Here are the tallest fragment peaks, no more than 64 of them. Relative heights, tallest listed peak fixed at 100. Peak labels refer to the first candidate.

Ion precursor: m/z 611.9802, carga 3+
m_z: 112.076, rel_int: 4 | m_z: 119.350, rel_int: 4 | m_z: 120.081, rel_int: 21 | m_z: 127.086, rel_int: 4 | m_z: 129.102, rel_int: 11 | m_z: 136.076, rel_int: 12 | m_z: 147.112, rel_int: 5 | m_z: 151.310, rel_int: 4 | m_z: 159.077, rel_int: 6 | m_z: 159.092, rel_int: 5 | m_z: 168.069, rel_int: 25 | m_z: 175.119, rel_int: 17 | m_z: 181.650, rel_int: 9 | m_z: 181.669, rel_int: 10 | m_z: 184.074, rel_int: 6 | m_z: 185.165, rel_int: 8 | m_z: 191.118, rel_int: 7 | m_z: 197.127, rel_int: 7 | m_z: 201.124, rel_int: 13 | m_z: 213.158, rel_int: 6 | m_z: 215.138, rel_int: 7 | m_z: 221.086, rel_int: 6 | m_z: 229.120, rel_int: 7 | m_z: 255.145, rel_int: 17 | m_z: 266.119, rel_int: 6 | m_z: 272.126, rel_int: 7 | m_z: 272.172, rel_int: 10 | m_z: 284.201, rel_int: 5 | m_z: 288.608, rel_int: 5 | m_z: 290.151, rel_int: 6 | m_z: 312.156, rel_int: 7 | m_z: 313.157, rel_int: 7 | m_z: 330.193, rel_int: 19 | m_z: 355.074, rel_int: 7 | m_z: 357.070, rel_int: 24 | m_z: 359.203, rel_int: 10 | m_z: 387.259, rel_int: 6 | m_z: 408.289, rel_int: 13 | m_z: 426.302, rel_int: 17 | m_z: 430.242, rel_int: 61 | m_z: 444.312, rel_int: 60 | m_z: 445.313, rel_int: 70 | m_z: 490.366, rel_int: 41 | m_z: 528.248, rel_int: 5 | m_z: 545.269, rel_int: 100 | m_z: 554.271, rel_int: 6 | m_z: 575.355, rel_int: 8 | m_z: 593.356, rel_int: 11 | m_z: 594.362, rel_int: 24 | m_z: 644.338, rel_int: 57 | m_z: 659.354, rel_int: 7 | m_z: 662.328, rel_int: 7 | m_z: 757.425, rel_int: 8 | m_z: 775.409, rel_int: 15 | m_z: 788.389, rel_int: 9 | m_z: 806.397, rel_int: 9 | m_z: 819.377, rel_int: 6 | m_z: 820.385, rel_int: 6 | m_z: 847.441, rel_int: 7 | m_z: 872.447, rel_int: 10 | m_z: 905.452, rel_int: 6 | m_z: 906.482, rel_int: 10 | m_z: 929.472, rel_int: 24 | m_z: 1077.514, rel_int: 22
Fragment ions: 175.12 = y1 +R | 272.17 = y2 +P | 359.20 = y3 +S | 430.24 = y4 +A | 545.27 = y5 +D | 644.34 = y6 +V | 757.43 = y7 +I | 872.45 = y8 +D | 929.47 = y9 +G | 284.20 = b3 +LGL | 806.40 = b7 | 1077.51 = b10 +VGD | 255.15 = y2-NH3 | 528.25 = y5-NH3 | 788.39 = b7-H2O | 272.13 = int(VGD) | 136.08 = immonium Y
Top hit: LGLTYEEVGDIVDASPR
Confidence: very strong, 99%
Chemical formula: C80H128N20O29; Calculated mass: 1832.9156 Da; Bonds covered: 11 of 16; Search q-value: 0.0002; Protein match: Mycobacterial cidal antitoxin MbcA (mbcA, P9WLP7); Organism: Mycobacterium tuberculosis; Measured neutral mass: 1832.919 Da; Stretches of unproven order: L1-L3, T4-E7

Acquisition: Sample from Mycobacterium tuberculosis H37Rv. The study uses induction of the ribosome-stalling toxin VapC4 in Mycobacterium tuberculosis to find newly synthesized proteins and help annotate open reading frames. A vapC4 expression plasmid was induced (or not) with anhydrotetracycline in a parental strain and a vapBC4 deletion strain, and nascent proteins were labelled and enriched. Enzyme used for proteolysis: trypsin. The spectra were recorded on Orbitrap Eclipse.